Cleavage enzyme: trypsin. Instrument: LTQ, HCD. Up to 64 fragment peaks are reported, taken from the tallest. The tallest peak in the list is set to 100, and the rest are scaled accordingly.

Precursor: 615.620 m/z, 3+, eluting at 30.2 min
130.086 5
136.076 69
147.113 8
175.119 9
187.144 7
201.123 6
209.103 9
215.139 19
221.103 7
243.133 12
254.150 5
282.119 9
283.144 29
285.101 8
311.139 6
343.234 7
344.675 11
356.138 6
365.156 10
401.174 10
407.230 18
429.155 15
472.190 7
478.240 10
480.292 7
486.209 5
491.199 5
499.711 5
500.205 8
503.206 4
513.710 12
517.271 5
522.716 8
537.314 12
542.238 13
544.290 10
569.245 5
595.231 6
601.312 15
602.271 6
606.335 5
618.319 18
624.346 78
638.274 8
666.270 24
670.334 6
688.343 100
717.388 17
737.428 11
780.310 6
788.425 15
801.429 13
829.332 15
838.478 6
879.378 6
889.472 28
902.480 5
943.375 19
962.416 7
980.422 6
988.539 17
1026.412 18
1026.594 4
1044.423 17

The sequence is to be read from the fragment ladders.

Converting the precursor at m/z 615.620 (3+) to neutral mass gives 1843.838 Da.

From the C-terminus, the y series, with water plus one proton (19.018) as its origin:
y1 147.113: +128.095 = K
y3 407.230: +260.117 = a gap that fits L/I + M(+15.99), or P + Y (order open)
y4 544.290: +137.060 = H
y5 601.312: +57.022 = G
y6 688.343: +87.031 = S
y7 801.429: +113.086 = L/I
y8 902.480: +101.051 = T
Spacing between the final y ion and MH+: 942.37 = residues not identified by this step

b ions read from the N-terminal end; the starting point is a proton (1.007):
b2 311.139: +310.132 = a gap that fits F + Y (order open)
b4 595.231: +284.092 = a gap that fits H + M(+15.99) (order open)
b5 666.270: +71.039 = A
b6 829.332: +163.062 = Y
b7 943.375: +114.043 = N
b8 1044.423: +101.048 = T

Together the steps give [gap 310.132][gap 284.092]AYNTLSGH[gap 260.117]K, with each open stretch written as its mass. L is written for L/I.

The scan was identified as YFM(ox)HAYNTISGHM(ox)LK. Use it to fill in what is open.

310.132 Da is YF, whose residues add up to 310.132.
284.092 Da is M(ox)H, whose residues add up to 284.094.
260.117 Da is M(ox)L, whose residues add up to 260.119.
Peptide mass: 1843.839 Da (calculated).

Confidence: secure, 99%
Ions assigned: 147.113: y1, 407.230: y3, 544.290: y4, 601.312: y5, 688.343: y6, 344.675: y6^2, 801.429: y7, 902.480: y8, 311.139: b2, 595.231: b4, 666.270: b5, 829.332: b6, 943.375: b7, 472.190: b7^2, 1044.423: b8, 522.716: b8^2, 130.086: y1-NH3, 343.234: y3-CH4SO, 480.292: y4-CH4SO, 537.314: y5-CH4SO, 624.346: y6-CH4SO, 670.334: y6-H2O, 737.428: y7-CH4SO, 838.478: y8-CH4SO, 602.271: b5-CH4SO, 879.378: b7-CH4SO, 980.422: b8-CH4SO, 1026.412: b8-H2O, 513.710: b8-H2O^2, 283.144: a2, 638.274: a5, 187.144: int TI-CO, 201.123: int IS, 209.103: int HA, 215.139: int TI, 282.119: int SGH, 285.101: int M(ox)H, 356.138: int M(ox)HA, 429.155: int SGHM(ox), 486.209: int HAYN, 503.206: int FM(ox)HA, 136.076: immonium Y